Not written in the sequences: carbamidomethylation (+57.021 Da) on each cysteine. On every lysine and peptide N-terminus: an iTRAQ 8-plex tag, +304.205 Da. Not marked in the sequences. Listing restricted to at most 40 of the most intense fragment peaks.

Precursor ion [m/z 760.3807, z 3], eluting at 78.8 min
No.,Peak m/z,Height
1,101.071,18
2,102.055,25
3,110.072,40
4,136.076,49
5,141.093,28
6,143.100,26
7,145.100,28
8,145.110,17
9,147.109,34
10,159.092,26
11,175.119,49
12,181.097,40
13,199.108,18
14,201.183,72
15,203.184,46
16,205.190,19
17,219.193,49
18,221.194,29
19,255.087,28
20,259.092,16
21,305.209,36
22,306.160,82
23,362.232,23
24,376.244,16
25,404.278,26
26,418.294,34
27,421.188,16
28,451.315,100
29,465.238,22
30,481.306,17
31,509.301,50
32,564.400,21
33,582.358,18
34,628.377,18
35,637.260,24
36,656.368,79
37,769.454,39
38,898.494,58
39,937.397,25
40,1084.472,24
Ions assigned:
175.119 y_1
306.160 y_2
421.188 y_3
637.260 y_5
937.397 y_8
1084.472 y_9
362.232 b_1
509.301 b_2
656.368 b_3
769.454 b_4
898.494 b_5
481.306 a_2
628.377 a_3
102.055 immonium E
Suggested sequence: GFFIEPTVFSNVTDDMR
P(correct): 99%
Not ruled out: none found
PTMs: only the fixed ones; Bond coverage: 11 of 16; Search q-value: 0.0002; Source protein: Retinal dehydrogenase 2 (ALDH1A2, O94788); Protein positions: 396-412

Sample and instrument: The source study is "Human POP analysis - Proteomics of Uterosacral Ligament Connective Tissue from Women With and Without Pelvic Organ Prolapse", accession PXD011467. The sample was prepared from Homo sapiens. Proteolytic enzyme: trypsin. Mass spectrometer: Q Exactive.